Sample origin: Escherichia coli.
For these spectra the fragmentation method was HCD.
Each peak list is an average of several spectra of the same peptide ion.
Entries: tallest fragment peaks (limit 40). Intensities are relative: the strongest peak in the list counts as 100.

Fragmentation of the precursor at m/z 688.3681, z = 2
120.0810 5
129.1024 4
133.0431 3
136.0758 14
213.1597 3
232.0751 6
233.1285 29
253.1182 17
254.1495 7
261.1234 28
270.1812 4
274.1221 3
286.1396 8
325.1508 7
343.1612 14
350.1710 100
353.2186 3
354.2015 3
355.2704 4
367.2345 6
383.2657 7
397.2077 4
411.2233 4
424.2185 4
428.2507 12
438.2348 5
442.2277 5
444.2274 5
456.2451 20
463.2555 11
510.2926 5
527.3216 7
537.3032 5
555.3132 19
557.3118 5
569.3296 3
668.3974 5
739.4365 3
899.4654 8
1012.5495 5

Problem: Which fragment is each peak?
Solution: 133.0431 imm C(cam); 136.0758 imm Y; 232.0751 int(AC(+57.02)); 233.1285 int(PY-CO); 253.1182 y2; 261.1234 int(PY); 274.1221 int(C(+57.02)L); 286.1396 b3; 325.1508 b4-H2O; 343.1612 b4; 350.1710 y3; 428.2507 a5; 438.2348 b5-H2O; 456.2451 b5; 463.2555 y4; 569.3296 b6

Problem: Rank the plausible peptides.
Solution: GDLGLIIAC(+57.02)LPYA
P(correct): 99%

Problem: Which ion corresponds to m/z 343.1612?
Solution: The signal at m/z 343.1612 corresponds to b4, namely the first 4 residues (GDLG), charge 1+.

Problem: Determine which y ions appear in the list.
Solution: y2, y3 and y4.

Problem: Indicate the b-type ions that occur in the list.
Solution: b3, b4, b5 and b6.

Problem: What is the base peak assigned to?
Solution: m/z 350.1710 is assigned as y3, that is, the last 3 residues (PYA), charge 1+.